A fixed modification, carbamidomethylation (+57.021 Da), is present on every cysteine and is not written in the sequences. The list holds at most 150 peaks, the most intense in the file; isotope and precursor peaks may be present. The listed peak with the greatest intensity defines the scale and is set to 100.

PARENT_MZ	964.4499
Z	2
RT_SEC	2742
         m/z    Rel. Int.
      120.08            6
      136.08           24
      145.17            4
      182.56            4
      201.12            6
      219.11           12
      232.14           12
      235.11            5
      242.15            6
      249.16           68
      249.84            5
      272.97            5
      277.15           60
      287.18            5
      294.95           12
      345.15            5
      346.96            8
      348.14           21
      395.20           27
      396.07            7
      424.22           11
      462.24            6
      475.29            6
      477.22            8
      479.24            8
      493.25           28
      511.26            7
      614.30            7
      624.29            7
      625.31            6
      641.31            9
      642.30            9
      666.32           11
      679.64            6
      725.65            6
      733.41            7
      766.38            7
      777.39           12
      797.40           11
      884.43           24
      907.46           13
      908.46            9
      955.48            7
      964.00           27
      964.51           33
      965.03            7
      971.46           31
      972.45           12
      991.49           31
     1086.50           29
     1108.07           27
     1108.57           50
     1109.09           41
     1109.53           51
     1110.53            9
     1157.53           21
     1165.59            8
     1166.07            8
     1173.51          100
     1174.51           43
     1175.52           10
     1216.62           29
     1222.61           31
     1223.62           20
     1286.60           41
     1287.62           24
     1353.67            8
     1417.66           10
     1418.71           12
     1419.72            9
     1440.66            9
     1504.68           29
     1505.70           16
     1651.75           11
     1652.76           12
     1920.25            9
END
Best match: YIFSMISDSSGVM[+15.9949]VYGR
Posterior probability: 0.99
PTMs: oxidation on M13
Calculated monoisotopic mass: 1926.8856 Da
Mass error: -0.2 ppm
Bonds covered: 12 of 16
Source protein: Dystrobrevin alpha (DTNA, Q9Y4J8)
Residues: 150-166
Neutral mass: 1926.885 Da
Order not shown by the fragments: Y1-I2, G11-V12, M13-V14, G16-R17
Explained peaks: y11+ (1173.51); a2+ (249.16); b2+ (277.15); y11-CH4SO+ (1109.53); y11+ isotope (1174.51); y12+ (1286.60); y12-CH4SO+ (1222.61); y9+ (971.46); y14+ (1504.68); y10+ (1086.50); b4-H2O+ (493.25); y3+ (395.20); Imm-Y (136.08); y8+ (884.43); y12+ isotope (1287.62); y12-CH4SO+ isotope (1223.62); y9-CH4SO+ (907.46); y9+ isotope (972.45); y2+ (232.14); y15+ isotope (1652.76); y15+ (1651.75); b3+ (424.22); y7+ (797.40); y13+ (1417.66); y11+ 2nd isotope (1175.52); b5+ (642.30); y11-CH4SO+ isotope (1110.53); y5+ (641.31); y9-CH4SO+ isotope (908.46); b4+ (511.26); a5+ (614.30); b5-H2O+ (624.29); Imm-F (120.08); internal IS (201.12); internal FS (235.11)

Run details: The origin of the sample is Homo sapiens. For digestion, trypsin was used. Fragmentation method: HCD.